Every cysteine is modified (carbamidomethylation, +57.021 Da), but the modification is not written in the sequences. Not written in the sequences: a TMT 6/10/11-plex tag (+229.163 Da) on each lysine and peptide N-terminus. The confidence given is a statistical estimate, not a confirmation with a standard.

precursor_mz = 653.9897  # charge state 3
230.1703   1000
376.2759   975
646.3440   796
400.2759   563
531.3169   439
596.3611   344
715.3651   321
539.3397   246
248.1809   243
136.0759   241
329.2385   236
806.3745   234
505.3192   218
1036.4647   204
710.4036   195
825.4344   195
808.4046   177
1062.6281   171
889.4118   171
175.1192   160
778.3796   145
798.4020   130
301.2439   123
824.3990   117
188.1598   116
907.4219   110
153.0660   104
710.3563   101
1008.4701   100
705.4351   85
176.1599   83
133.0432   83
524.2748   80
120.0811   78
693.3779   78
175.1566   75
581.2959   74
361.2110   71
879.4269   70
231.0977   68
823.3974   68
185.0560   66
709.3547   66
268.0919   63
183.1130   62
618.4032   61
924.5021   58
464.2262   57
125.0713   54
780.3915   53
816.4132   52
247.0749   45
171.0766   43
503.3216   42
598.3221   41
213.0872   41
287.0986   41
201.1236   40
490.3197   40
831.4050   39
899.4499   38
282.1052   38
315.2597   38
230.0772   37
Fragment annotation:
* 376.28 = y1 +K
* 539.34 = y2 +Y
* 596.36 = y3 +G
* 710.40 = y4 +N
* 825.43 = y5 +D
* 924.50 = y6 +V
* 329.24 = b1 +V
* 400.28 = b2 +A
* 531.32 = b3 +M
* 646.34 = b4 +D
* 806.37 = b5 +C
* 907.42 = b6 +T
* 1036.46 = b7 +E
* 693.38 = y4-NH3
* 808.40 = y5-NH3
* 889.41 = b6-H2O
* 301.24 = a1
* 503.32 = a3
* 778.38 = a5
* 879.43 = a6
* 1008.47 = a7
* 213.09 = internal-TE-H2O
* 230.08 = internal-DN
* 231.10 = internal-TE
* 247.07 = internal-MD
* 287.10 = internal-DNG
* 133.04 = imm(C(cam))
* 136.08 = imm(Y)
* 230.17 = cleaved tag
Best hit: VAMDCTEVDNGYK, 99%
Formula: C77[13C]8H136N18[15N]2O28S2
Calculated mass: 1958.9483 Da
Intensity explained: 69%
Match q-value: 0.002
Observed mass: 1958.947 Da
Residues the ladder does not order: none

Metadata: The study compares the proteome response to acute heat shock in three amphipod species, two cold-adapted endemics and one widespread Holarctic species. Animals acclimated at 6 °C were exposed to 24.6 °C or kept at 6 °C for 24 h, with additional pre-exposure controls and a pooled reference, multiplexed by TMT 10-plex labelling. The sample: organism: Eulimnogammarus verrucosus; material: whole body; mixed conditions: heat shock (24.6 °C, 24 h), control 6 °C before and after exposition, pooled reference. Digestion of the proteins employed trypsin. The data come from Q Exactive. Fragments with a clear isotope pattern were recalculated as singly charged ions.